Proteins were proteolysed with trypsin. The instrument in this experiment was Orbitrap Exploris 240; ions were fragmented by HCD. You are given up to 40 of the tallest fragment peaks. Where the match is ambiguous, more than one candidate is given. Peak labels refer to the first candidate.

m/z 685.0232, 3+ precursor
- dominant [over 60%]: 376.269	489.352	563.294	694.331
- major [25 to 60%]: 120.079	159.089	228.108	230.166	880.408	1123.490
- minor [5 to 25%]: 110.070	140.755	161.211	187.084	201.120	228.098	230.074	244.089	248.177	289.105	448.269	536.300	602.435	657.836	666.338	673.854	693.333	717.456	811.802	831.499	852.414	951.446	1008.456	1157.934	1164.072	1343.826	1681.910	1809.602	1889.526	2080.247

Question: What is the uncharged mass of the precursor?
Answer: (m/z − 1.00728) × 3 = 2052.048 Da.

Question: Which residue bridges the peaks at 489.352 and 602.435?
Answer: Difference 113.083, in line with leucine or isoleucine (L/I) (residue mass 113.084).

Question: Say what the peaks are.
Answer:
  376.269 y1+
  489.352 y2+
  602.435 y3+
  717.456 y4+
  831.499 y5+
  448.269 b2+
  563.294 b3+
  694.331 b4+
  880.408 b5+
  951.446 b6+
  1008.456 b7+
  1123.490 b8+
  666.338 a4+
  852.414 a5+
  230.074 int. ND
  244.089 int. AGD
  120.079 F immonium
  159.089 W immonium
  230.166 intact tag

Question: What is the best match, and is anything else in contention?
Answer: [TMT6plex]-AFDMWAGDVNDLLK[TMT6plex]
Posterior probability: 99%

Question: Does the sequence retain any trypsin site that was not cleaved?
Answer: No, none.

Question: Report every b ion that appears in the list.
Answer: b2, b3, b4, b5, b6, b7 and b8.

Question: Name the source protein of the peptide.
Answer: Protein FAM3A (Fam3a, Q9D8T0), residues 122 to 135.